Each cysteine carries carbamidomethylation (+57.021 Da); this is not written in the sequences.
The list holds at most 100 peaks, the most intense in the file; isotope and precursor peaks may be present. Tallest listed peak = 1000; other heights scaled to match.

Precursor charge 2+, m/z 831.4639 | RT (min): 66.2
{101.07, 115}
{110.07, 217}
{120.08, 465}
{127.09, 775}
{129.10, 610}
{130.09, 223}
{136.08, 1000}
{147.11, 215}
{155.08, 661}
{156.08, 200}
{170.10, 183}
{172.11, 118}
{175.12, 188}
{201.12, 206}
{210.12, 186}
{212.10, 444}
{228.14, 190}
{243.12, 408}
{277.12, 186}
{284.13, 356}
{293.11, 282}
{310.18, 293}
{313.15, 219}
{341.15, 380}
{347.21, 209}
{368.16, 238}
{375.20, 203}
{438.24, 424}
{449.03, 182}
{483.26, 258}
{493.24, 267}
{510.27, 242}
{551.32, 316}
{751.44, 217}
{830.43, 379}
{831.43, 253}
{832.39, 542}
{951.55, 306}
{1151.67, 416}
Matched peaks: a2 127.09, y1-H2O 129.10, y1-NH3 130.09, Y immonium 136.08, y1 147.11, b2 155.08, int. TV 201.12, b3 212.10, int. PGE 284.13, y2 310.18, a4 313.15, b4 341.15, y4 438.24, b6-H2O 493.24, y5 551.32, y7 751.44, y9 951.55, y11 1151.67
Assignment: GPGEGLTVTVSLIGAYK
Certainty: confident, 99%
Mods: none
Precursor mass error: +5.8 ppm
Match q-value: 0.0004
Protein: Procollagen C-endopeptidase enhancer (PCOLCE, F6WZ69)
Protein positions: 406-422
Taxon: Equus caballus
Measured neutral mass: 1660.913 Da
Order not shown by the fragments: G1-P2, G5-L6, T7-V8, T9-V10, S11-L12, G14-A15

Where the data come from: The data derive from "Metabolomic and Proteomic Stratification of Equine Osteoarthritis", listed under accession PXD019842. In terms of species, the sample is from Equus caballus. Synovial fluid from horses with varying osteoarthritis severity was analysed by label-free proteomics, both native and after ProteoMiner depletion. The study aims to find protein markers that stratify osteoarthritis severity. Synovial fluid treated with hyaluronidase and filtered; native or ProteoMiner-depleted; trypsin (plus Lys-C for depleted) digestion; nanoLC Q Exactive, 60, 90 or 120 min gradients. The sample: material: synovial fluid; extract: ProteoMiner depleted. enzyme=trypsin. MS/MS acquired on Q Exactive.